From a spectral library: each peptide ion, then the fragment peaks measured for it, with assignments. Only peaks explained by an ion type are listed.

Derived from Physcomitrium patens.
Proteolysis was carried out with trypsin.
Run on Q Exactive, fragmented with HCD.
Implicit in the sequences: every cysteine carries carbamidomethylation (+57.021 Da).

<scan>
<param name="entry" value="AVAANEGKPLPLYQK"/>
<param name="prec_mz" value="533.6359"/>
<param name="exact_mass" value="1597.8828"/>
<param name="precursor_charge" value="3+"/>
<masses>101.071 129.102 136.076 143.118 147.113 171.113 242.150 257.123 257.161 258.145 275.169 386.169 643.862 648.376 679.378 714.895 858.507</masses>
<heights>103 306 456 1000 103 298 136 62 61 131 83 41 44 234 63 292 303</heights>
<label>"imm. Q" "y1-H2O" "imm. Y" "a2" "y1" "b2" "b3" "internal AAN" "y2-H2O" "y2-NH3" "y2" "internal AANE" "y11++" "y5" "y12++" "y13++" "y7"</label>
</scan>
Conf.: firm, 99%

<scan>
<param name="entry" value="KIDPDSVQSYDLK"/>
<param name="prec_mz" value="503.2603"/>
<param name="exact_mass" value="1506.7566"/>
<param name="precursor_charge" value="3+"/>
<masses>101.072 129.102 130.087 136.076 147.112 260.197 357.214 366.130 368.188 375.230 569.294 625.317 638.315 656.331 736.355 753.388</masses>
<heights>402 545 229 775 416 572 442 280 333 237 428 584 285 1000 460 455</heights>
<label>"imm. Q" "y1-H2O" "y1-NH3" "imm. Y" "y1" "y2" "b3" "internal SYD" "y6-H2O++" "y3" "b5" "y5" "b6-H2O" "b6" "y6-NH3" "y6"</label>
</scan>
Conf.: firm, 99%